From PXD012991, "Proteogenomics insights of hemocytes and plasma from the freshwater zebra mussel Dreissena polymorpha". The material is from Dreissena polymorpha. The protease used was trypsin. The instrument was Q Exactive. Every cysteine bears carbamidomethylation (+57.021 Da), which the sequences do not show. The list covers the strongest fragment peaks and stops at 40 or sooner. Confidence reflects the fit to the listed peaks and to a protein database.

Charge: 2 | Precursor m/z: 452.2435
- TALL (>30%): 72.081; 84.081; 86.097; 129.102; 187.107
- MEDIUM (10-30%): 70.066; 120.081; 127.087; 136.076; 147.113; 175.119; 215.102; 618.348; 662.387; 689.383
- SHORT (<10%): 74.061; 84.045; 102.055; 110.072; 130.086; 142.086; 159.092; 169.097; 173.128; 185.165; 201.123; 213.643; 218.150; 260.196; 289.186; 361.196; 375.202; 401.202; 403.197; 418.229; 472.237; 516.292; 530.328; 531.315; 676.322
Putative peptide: DVASLEAAK (high, 99%)
Calculated mass: 902.4709 Da
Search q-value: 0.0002
Source protein: Threonyl/alanyl tRNA synthetase SAD domain-containing protein (DPMN_074236, A0A9D3YHB1)
Position in protein: 296-304
Taxon: Dreissena polymorpha
Order not fixed by the main ion series: D1-V2
Fragment ions:
- immonium V, 72.081
- immonium E-H2O, 84.045
- immonium K-NH3, 84.081
- immonium L/I, 86.097
- immonium E, 102.055
- y1-H2O, 129.102
- y1-NH3, 130.086
- y1, 147.113
- a2, 187.107
- y2-NH3, 201.123
- b2, 215.102
- y2, 218.150
- y3, 289.186
- y4-NH3, 401.202
- y4, 418.229
- y5, 531.315
- y6, 618.348
- y7, 689.383